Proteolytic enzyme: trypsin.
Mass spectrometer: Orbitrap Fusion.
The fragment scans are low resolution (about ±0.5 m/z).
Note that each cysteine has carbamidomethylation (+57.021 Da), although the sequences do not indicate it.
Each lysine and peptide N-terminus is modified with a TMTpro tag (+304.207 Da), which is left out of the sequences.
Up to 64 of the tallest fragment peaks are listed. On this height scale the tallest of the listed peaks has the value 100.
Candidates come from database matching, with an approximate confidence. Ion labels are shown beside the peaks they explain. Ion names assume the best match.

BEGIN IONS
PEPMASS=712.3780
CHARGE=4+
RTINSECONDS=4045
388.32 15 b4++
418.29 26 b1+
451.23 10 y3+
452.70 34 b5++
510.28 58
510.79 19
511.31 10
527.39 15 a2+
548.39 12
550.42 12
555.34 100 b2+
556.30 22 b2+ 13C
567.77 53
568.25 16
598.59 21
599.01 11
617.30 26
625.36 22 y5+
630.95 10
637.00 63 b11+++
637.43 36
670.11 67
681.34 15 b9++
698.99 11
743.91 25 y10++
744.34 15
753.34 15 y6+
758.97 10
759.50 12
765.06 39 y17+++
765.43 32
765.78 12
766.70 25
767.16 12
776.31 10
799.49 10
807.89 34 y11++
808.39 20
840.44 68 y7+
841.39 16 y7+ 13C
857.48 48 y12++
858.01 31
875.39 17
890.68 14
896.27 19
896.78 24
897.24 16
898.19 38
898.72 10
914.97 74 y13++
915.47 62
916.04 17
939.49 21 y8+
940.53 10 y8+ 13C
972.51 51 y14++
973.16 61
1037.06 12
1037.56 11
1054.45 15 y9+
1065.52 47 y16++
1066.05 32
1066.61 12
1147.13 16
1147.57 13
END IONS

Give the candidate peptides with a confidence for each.
LHYGENDVQKDVSQSSIYR (0.99)

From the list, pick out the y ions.
y3, y5, y6, y7, y8, y9, y10, y11, y12, y13, y14, y16 and y17.

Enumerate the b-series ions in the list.
b1, b2, b4, b5, b9 and b11.